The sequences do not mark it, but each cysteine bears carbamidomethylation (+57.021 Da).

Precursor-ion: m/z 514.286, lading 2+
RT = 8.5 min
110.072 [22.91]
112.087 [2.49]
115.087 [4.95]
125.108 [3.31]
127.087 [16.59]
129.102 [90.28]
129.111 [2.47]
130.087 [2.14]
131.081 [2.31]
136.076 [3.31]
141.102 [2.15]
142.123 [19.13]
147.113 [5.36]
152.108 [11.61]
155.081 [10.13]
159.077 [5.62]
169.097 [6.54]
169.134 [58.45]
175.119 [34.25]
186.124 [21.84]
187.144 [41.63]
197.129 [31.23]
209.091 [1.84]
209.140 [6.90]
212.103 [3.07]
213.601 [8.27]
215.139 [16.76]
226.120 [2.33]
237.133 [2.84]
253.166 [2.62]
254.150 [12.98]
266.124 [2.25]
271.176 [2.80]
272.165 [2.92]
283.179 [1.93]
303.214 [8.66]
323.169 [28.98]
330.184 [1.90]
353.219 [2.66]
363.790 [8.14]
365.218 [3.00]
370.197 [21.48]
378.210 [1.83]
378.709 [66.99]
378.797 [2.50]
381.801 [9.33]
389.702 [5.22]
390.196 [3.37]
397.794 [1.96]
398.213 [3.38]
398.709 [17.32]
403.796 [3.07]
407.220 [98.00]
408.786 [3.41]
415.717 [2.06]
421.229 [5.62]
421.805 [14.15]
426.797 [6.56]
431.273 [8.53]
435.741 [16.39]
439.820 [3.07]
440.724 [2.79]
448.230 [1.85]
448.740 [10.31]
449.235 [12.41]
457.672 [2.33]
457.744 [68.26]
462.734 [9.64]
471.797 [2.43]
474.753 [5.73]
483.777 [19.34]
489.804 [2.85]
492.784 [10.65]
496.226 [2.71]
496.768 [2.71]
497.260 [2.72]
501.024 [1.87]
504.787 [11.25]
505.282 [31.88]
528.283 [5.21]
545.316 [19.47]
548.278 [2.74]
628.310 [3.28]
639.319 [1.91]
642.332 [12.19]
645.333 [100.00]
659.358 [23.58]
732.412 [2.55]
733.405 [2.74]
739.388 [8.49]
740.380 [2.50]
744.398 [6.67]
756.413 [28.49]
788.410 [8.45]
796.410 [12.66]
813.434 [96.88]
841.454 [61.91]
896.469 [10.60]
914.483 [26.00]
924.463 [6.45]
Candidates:
  LTGPNNQKR (0.99)
Mods: none
Formula: C42H74N16O14
Theoretical neutral mass: 1026.5570 Da
Explained intensity: 52%
Bonds covered: 8 of 8
Protein match: Secretogranin-2 (SCG2, P13521)
Position in protein: 208-216
Species: Homo sapiens
Neutral mass: 1026.557 Da
Order not shown by the fragments: none
Annotated peaks:
mz,ion
112.087,immonium R-NH3
127.087,internal GP-CO
131.081,internal TG-CO
155.081,internal GP
159.077,internal TG
175.119,y(1)
187.144,a(2)
197.129,b(2)-H2O
212.103,internal PN
215.139,b(2)
254.150,b(3)-H2O
303.214,y(2)
330.184,y(5)^2
370.197,y(6)-NH3^2
378.709,y(6)^2
398.709,y(7)-NH3^2
407.220,y(7)^2
431.273,y(3)
448.740,y(8)-H2O^2
449.235,y(8)-NH3^2
457.744,y(8)^2
505.282,prec-H2O^2
545.316,y(4)
642.332,y(5)-NH3
659.358,y(5)
739.388,y(6)-NH3
756.413,y(6)
796.410,y(7)-NH3
813.434,y(7)
896.469,y(8)-H2O
914.483,y(8)

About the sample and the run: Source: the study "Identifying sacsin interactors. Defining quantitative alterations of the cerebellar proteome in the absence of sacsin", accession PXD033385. Species listed for the study: Homo sapiens and Mus musculus. Conditions of this sample: strain: SH-SY5Y; material: SH-SY5Y cells differentiated into neurons; genotype: SACS knockout; treatment: anti-sacsin immunoprecipitation; extract: sacsin immunoprecipitation eluate; method: Q Exactive HF. For digestion, trypsin was used. Fragmented using HCD.